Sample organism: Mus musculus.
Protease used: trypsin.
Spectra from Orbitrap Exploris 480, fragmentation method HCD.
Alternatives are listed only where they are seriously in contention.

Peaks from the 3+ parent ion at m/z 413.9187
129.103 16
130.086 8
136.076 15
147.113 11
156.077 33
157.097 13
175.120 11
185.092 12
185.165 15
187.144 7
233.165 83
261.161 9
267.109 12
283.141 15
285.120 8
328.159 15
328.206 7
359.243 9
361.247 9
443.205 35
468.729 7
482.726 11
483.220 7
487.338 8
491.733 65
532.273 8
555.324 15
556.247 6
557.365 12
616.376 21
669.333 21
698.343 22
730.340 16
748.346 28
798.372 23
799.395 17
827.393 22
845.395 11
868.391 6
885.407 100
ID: LRDLGQPVTLK
P(correct): 0.90
Modifications: none
Formula: C55H98N16O16
Intensity explained: 9%
Cleavages seen: 4 of 10
Protein match: Hormone-sensitive lipase (Lipe, P54310)
Taxon: Mus musculus
Measured neutral mass: 1238.734 Da
Order taken from the database: L1-G5, P7-V8, T9-L10
Interpreted peaks:
129.103 16 y1-H2O+
130.086 8 y1-NH3+
136.076 15 n/a
147.113 11 y1+
156.077 33 n/a
157.097 13 n/a
175.120 11 n/a
185.092 12 n/a
185.165 15 n/a
187.144 7 n/a
233.165 83 n/a
261.161 9 n/a
267.109 12 n/a
283.141 15 n/a
285.120 8 n/a
328.159 15 n/a
328.206 7 n/a
359.243 9 n/a
361.247 9 y3+
443.205 35 n/a
468.729 7 n/a
482.726 11 n/a
483.220 7 n/a
487.338 8 n/a
491.733 65 n/a
532.273 8 n/a
555.324 15 b5+
556.247 6 n/a
557.365 12 y5+
616.376 21 n/a
669.333 21 n/a
698.343 22 n/a
730.340 16 n/a
748.346 28 n/a
798.372 23 n/a
799.395 17 n/a
827.393 22 n/a
845.395 11 n/a
868.391 6 n/a
885.407 100 n/a
Probable co-eluting peptide: FLPSELRDEH [z=3] - y1+ = 156.077 | b2+ = 261.161 | y2+ = 285.120 | y4+ = 556.247 | y5+ = 669.333 | y6+ = 798.372 | y7+ = 885.407